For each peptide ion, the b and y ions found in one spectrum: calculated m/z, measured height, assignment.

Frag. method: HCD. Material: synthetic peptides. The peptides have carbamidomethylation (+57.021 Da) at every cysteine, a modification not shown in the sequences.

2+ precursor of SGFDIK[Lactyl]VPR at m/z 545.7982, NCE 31
<peaks>
145.061, int 12 <b2>
175.119, int 51 <y1>
272.172, int 70 <y2>
286.182, int 2 <y4++>
292.129, int 21 <b3>
342.724, int 13 <y5++>
360.682, int 1 <b6++>
371.240, int 38 <y3>
407.156, int 36 <b4>
473.771, int 6 <y7++>
502.282, int 1 <y8++>
520.240, int 13 <b5>
571.356, int 100 <y4>
684.440, int 48 <y5>
720.356, int 5 <b6>
799.467, int 71 <y6>
819.425, int 1 <b7>
946.536, int 13 <y7>
1003.557, int 3 <y8>
</peaks>

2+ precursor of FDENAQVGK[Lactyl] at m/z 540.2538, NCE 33
<peaks>
219.134, int 1 <y1>
263.103, int 57 <b2>
276.155, int 1 <y2>
392.145, int 9 <b3>
506.188, int 4 <b4>
574.320, int 32 <y5>
688.362, int 44 <y6>
804.352, int 1 <b7>
817.405, int 84 <y7>
932.432, int 100 <y8>
</peaks>

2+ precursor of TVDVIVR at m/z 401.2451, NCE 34
<peaks>
175.119, int 100 <y1>
201.123, int 4 <b2>
274.187, int 9 <y2>
316.150, int 9 <b3>
415.219, int 9 <b4>
528.303, int 2 <b5>
</peaks>

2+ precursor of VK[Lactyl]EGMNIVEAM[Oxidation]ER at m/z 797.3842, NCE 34
<peaks>
175.119, int 37 <y1>
300.192, int 100 <b2>
304.162, int 9 <y2>
429.234, int 28 <b3>
451.197, int 4 <y3>
486.256, int 11 <b4>
522.234, int 14 <y4>
617.296, int 3 <b5>
651.277, int 16 <y5>
747.850, int 3 <y12++>
750.345, int 32 <y6>
863.429, int 10 <y7>
977.472, int 20 <y8>
1108.513, int 10 <y9>
1165.534, int 64 <y10>
1294.577, int 87 <y11>
</peaks>

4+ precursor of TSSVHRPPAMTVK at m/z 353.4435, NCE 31
<peaks>
123.594, int 1 <y2++>
147.113, int 7 <y1>
174.118, int 1 <y3++>
189.087, int 1 <b2>
239.638, int 16 <y4++>
246.181, int 1 <y2>
276.119, int 1 <b3>
323.683, int 1 <y6++>
334.677, int 1 <b6++>
346.196, int 1 <y9+++>
347.229, int 1 <y3>
372.210, int 1 <y7++>
379.218, int 1 <y10+++>
383.204, int 1 <b7++>
389.198, int 1 <b11+++>
408.229, int 1 <y11+++>
431.730, int 1 <b8++>
437.240, int 1 <y12+++>
450.260, int 1 <y8++>
467.249, int 1 <b9++>
478.269, int 100 <y4>
512.246, int 1 <b5>
518.790, int 1 <y9++>
532.769, int 1 <b10++>
568.324, int 1 <y10++>
646.359, int 1 <y6>
655.356, int 1 <y12++>
668.347, int 1 <b6>
743.412, int 1 <y7>
862.453, int 1 <b8>
1036.572, int 1 <y9>
</peaks>

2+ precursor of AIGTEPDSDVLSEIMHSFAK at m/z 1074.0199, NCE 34
<peaks>
147.113, int 15 <y1>
185.128, int 64 <b2>
218.150, int 20 <y2>
242.150, int 43 <b3>
343.198, int 30 <b4>
365.218, int 25 <y3>
452.250, int 57 <y4>
472.240, int 10 <b5>
589.309, int 77 <y5>
720.350, int 69 <y6>
732.364, int 5 <y13++>
833.434, int 39 <y7>
838.403, int 35 <y15++>
886.379, int 6 <b9>
962.476, int 28 <y8>
1049.508, int 100 <y9>
1162.593, int 79 <y10>
1261.661, int 33 <y11>
1376.688, int 23 <y12>
1463.720, int 23 <y13>
1578.747, int 10 <y14>
1675.800, int 96 <y15>
</peaks>

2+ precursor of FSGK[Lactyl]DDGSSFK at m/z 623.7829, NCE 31
<peaks>
147.113, int 34 <y1>
235.108, int 53 <b2>
292.129, int 4 <b3>
294.181, int 13 <y2>
378.164, int 1 <y7++>
381.213, int 15 <y3>
468.245, int 15 <y4>
478.222, int 22 <y8++>
506.733, int 6 <y9++>
525.267, int 33 <y5>
550.249, int 17 <y10++>
640.294, int 28 <y6>
755.321, int 100 <y7>
779.321, int 2 <b7>
866.353, int 1 <b8>
953.385, int 3 <b9>
955.437, int 14 <y8>
1012.458, int 75 <y9>
1099.490, int 51 <y10>
</peaks>

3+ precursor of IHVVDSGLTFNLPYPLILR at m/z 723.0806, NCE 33
<peaks>
175.119, int 17 <y1>
251.150, int 15 <b2>
288.203, int 2 <y2>
306.216, int 5 <y5++>
350.219, int 13 <b3>
401.287, int 2 <y3>
436.274, int 3 <y7++>
449.287, int 4 <b4>
564.314, int 3 <b5>
592.309, int 4 <b11++>
611.424, int 25 <y5>
708.367, int 14 <b7>
774.487, int 6 <y6>
821.452, int 15 <b8>
871.540, int 100 <y7>
922.499, int 11 <b9>
984.624, int 7 <y8>
1098.667, int 5 <y9>
1183.611, int 7 <b11>
1296.695, int 3 <b12>
</peaks>

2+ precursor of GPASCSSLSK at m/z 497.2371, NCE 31
<peaks>
147.113, int 83 <y1>
155.081, int 100 <b2>
226.119, int 37 <b3>
234.145, int 25 <y2>
313.151, int 28 <b4>
347.229, int 14 <y3>
420.200, int 3 <y8++>
434.261, int 32 <y4>
468.726, int 56 <y9++>
681.324, int 37 <y6>
760.329, int 4 <b8>
768.356, int 52 <y7>
839.393, int 70 <y8>
</peaks>

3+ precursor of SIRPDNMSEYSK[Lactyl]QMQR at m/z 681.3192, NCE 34
<peaks>
175.119, int 74 <y1>
201.123, int 16 <b2>
303.178, int 28 <y2>
342.177, int 3 <b6++>
357.224, int 17 <b3>
381.700, int 4 <y5++>
407.697, int 6 <b7++>
425.216, int 5 <y6++>
434.218, int 40 <y3>
451.213, int 5 <b8++>
454.277, int 3 <b4>
562.277, int 64 <y4>
569.304, int 29 <b5>
683.347, int 68 <b6>
762.393, int 49 <y5>
814.388, int 28 <b7>
849.425, int 100 <y6>
901.420, int 19 <b8>
1012.488, int 68 <y7>
1030.462, int 79 <b9>
1141.531, int 29 <y8>
1193.526, int 10 <b10>
1228.563, int 19 <y9>
1280.558, int 12 <b11>
</peaks>